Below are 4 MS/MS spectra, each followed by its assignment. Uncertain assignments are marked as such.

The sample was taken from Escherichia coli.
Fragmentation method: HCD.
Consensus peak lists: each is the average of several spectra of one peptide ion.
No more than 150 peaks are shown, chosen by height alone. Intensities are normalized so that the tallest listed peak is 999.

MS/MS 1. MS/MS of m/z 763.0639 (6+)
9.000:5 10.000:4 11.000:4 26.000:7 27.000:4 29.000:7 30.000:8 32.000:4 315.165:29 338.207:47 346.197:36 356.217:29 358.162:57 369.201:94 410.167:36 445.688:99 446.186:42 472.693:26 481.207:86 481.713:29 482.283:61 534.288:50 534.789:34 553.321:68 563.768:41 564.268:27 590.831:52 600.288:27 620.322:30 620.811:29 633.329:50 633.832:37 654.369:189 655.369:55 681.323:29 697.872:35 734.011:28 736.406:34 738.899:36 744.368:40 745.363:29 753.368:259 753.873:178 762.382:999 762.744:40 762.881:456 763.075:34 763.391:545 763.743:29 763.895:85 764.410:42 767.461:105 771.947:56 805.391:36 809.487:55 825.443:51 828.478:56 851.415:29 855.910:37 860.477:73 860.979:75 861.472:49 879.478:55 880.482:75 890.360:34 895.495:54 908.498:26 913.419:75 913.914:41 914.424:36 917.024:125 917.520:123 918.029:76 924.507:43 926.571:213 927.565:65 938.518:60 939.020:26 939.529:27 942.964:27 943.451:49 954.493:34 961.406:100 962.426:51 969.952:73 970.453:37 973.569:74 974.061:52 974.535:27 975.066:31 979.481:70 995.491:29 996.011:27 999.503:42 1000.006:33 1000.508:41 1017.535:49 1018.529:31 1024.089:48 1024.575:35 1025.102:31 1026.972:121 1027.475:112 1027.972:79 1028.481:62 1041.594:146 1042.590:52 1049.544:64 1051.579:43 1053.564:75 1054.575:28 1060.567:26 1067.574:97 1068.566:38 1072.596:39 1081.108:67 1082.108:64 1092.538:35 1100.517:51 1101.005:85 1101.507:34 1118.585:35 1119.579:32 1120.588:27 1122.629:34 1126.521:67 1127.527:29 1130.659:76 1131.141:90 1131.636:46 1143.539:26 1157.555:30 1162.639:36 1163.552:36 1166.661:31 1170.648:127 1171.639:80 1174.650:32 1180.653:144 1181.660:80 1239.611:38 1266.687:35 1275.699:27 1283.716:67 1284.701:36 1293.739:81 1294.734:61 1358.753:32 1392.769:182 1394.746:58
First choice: M(ox)DGNKQEAALGAGAAHSEALN(deam)FIVNTILAQKPELSAQLTAIGHR - 0.55 or M(ox)DGNKQEAALGAGAAHSEALNFIVN(deam)TILAQKPELSAQLTAIGHR - 0.35
The site of the modification is ambiguous.
Fragment ions, taking the likeliest candidate: y6 at 654.369, y13 at 1392.769, y17(2+) at 917.024, y17(2+) isotope at 917.520, y7 at 767.461, b9 at 961.406, b8(2+) at 445.688, y3 at 369.201, b9(2+) at 481.207, b22(2+) at 1101.005, y17(2+) 2nd isotope at 918.029, y21(2+) at 1130.659, y16(2+) isotope at 860.979, b19(2+) at 913.419, y10 at 1053.564, y18(2+) at 973.569, b20(2+) at 969.952, y16(2+) at 860.477, y5 at 553.321, y20(2+) at 1081.108, y4 at 482.283, y6 isotope at 655.369, y8 at 895.495, y18(2+) isotope at 974.061, b9 isotope at 962.426, y16(2+) 2nd isotope at 861.472, y19(2+) at 1024.089, b8(2+) isotope at 446.186, b19(2+) isotope at 913.914, y20-NH3(2+) at 1072.596, b20(2+) isotope at 970.453, b19(2+) 2nd isotope at 914.424, b7(2+) at 410.167, y19(2+) isotope at 1024.575, b22(2+) isotope at 1101.507, precursor(6+) at 763.075, b8 at 890.360, y11 at 1166.661, b23(2+) at 1157.555, internal VNT at 315.165, b9(2+) isotope at 481.713, y10 isotope at 1054.575, b9-NH3(2+) at 472.693, y17-NH3(2+) at 908.498

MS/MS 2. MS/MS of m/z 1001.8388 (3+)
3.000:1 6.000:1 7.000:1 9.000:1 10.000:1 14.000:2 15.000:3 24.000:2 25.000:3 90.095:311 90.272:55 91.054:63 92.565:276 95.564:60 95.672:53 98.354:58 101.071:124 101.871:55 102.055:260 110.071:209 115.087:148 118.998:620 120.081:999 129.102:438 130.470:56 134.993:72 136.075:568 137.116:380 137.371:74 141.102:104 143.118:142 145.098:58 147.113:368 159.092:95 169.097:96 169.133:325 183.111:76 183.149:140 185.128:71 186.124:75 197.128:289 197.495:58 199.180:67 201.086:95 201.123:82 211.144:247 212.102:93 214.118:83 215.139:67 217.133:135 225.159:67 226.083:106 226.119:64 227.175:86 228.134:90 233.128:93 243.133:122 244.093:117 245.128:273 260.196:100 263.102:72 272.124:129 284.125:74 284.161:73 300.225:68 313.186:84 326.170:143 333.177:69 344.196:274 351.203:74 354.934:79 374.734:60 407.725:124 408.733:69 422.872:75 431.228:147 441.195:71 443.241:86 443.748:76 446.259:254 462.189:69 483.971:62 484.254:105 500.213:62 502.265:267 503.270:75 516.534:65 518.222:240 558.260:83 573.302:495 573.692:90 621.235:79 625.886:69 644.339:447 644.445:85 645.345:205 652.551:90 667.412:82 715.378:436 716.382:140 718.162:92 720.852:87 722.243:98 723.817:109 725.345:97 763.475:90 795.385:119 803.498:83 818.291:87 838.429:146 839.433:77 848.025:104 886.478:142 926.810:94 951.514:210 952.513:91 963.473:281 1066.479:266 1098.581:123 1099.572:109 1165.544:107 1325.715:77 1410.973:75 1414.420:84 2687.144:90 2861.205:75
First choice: LPLDDNGILFIEN(deam)VGNLVCPASFDLGEK - 0.55 or LPLDDNGILFIENVGN(deam)LVCPASFDLGEK - 0.35
The site of the modification is ambiguous.
Fragment ions, taking the likeliest candidate: imm(F) at 120.081, y1-H2O at 129.102, y1 at 147.113, y9 at 963.473, y10 at 1066.479, imm(E) at 102.055, y4 at 446.259, b2 at 211.144, internal PASFD at 518.222, b9 at 951.514, b8 at 838.429, internal PLD at 326.170, a2 at 183.149, internal N(deam)VG at 272.124, b10 at 1098.581, y7 at 795.385, b10 isotope at 1099.572, y11 at 1165.544, b7 at 725.345, b9 isotope at 952.513, b8 isotope at 839.433, internal PLDD at 441.195, y3 at 333.177

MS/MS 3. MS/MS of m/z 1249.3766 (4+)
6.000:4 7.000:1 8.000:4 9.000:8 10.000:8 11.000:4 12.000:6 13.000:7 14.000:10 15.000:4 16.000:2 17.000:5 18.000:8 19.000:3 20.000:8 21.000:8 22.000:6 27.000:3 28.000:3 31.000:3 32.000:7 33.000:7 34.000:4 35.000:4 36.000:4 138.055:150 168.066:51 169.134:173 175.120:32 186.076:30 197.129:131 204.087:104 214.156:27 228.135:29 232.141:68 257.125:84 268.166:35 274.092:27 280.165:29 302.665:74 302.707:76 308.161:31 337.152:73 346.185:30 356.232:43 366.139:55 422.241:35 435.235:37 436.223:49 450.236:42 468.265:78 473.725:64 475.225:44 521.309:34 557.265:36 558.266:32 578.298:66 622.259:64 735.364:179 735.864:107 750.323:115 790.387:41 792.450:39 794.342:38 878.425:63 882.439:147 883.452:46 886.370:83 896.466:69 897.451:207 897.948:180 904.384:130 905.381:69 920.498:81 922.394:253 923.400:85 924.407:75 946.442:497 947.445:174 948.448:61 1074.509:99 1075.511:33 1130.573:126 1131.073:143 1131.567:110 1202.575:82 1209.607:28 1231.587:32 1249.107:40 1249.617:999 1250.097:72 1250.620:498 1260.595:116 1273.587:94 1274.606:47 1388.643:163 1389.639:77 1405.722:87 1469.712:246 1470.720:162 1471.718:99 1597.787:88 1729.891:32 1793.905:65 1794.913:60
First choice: M(ox)GTTSTAQQPQIQPVQQPQIQATQQPQIQPVQPVAQQPVQM(ox)ENGR - 0.90
Elemental formula: C210H345N65O72S2
Calculated mass: 4993.4774 Da
Bonds covered: 18 of 44
Residues the ladder does not order: M1-Q8, P10-I12, P14-Q25, P26-Q29, P30-V31, P33-V34, P38-V39
Fragment ions: y8 at 946.442, b9 at 922.394, y13 at 1469.712, y16(2+) at 897.451, y16(2+) isotope at 897.948, y13(2+) at 735.364, y8 isotope at 947.445, internal PV-CO at 169.134, b13 at 1388.643, y13 isotope at 1470.720, y8-CH4SO at 882.439, y20(2+) isotope at 1131.073, internal PV at 197.129, b9-H2O at 904.384, y20(2+) at 1130.573, b12 at 1260.595, y6 at 750.323, y20(2+) 2nd isotope at 1131.567, y13(2+) isotope at 735.864, y13 2nd isotope at 1471.718, y9 at 1074.509, y11 at 1273.587, y14 at 1597.787, y13-CH4SO at 1405.722, b9 isotope at 923.400, internal QQ at 257.125, y10 at 1202.575, b13 isotope at 1389.639, b9 2nd isotope at 924.407, b9-H2O isotope at 905.381, y2 at 232.141, y16 at 1793.905, y8(2+) at 473.725, y5 at 622.259, y8 2nd isotope at 948.448, y16 isotope at 1794.913, y11 isotope at 1274.606, y8-CH4SO isotope at 883.452, y4 at 475.225, y14-H2O(2+) at 790.387, b8 at 794.342, internal PVQP at 422.241, internal PVA at 268.166, internal PVQPV at 521.309, y9 isotope at 1075.511, y16-CH4SO at 1729.891, y5-CH4SO at 558.266, y1 at 175.120, y3 at 346.185, internal VQ at 228.135, y11-CH4SO at 1209.607

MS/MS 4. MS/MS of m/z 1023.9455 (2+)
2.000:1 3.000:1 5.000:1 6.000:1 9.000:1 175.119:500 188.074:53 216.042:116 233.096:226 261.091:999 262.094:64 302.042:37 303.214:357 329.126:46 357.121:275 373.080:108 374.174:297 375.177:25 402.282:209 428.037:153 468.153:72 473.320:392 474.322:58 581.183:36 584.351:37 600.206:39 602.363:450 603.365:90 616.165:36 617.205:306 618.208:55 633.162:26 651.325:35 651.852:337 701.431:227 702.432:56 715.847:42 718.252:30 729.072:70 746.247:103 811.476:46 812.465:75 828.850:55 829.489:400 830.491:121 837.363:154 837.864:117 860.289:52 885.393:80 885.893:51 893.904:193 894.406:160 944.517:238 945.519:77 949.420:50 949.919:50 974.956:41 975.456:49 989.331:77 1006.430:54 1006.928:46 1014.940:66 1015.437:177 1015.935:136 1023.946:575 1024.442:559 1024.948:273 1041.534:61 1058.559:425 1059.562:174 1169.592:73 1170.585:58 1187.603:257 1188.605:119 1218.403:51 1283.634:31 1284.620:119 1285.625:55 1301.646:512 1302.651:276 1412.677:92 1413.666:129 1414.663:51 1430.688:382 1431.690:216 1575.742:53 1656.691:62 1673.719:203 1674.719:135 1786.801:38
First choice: MEIY(ph)ENENDQVEAVKR - 0.99
Elemental formula: C82H132N23O34PS
Calculated mass: 2045.8765 Da
Bonds covered: 14 of 15
Residues the ladder does not order: M1-E2
Fragment ions: b2 at 261.091, precursor(2+) at 1023.946, precursor(2+) isotope at 1024.442, y11 at 1301.646, y1 at 175.119, y5 at 602.363, y9 at 1058.559, y7 at 829.489, y4 at 473.320, y12 at 1430.688, y2 at 303.214, b4 at 617.205, b3 at 374.174, y11 isotope at 1302.651, internal IY(ph) at 357.121, precursor(2+) 2nd isotope at 1024.948, y10 at 1187.603, y8 at 944.517, y6 at 701.431, a2 at 233.096, y12 isotope at 1431.690, y3 at 402.282, y13 at 1673.719, y14(2+) at 893.904, precursor-NH3(2+) at 1015.437, y9 isotope at 1059.562, y14(2+) isotope at 894.406, y13(2+) at 837.363, precursor-NH3(2+) isotope at 1015.935, y13 isotope at 1674.719, y12-NH3 at 1413.666, y7 isotope at 830.491, y11-NH3 at 1284.620, y10 isotope at 1188.605, y13(2+) isotope at 837.864, imm(Y(ph)) at 216.042, internal Y(ph)E at 373.080, b5 at 746.247, y12-H2O at 1412.677, y5 isotope at 603.365, y14-NH3(2+) at 885.393, y8 isotope at 945.519, b7 at 989.331, y7-NH3 at 812.465, y10-H2O at 1169.592, precursor-H2O(2+) at 1014.940, b2 isotope at 262.094, y13-NH3 at 1656.691, y9-NH3 at 1041.534, y4 isotope at 474.322, y10-H2O isotope at 1170.585, y6 isotope at 702.432, b4 isotope at 618.208, y11-NH3 isotope at 1285.625, y13-NH3(2+) at 828.850, b6 at 860.289, y14-NH3(2+) isotope at 885.893, y12-NH3 isotope at 1414.663, b9 at 1218.403, y15-H2O(2+) at 949.420, y15-H2O(2+) isotope at 949.919, precursor-H3PO4(2+) isotope at 975.456, y7-H2O at 811.476, internal IY(ph)-CO at 329.126, y12(2+) at 715.847, precursor-H3PO4(2+) at 974.956, internal IY(ph)EN at 600.206, y14 at 1786.801, y5-H2O at 584.351, internal Y(ph)ENE at 616.165, y11(2+) at 651.325, y11-H2O at 1283.634, a5 at 718.252, b3 isotope at 375.177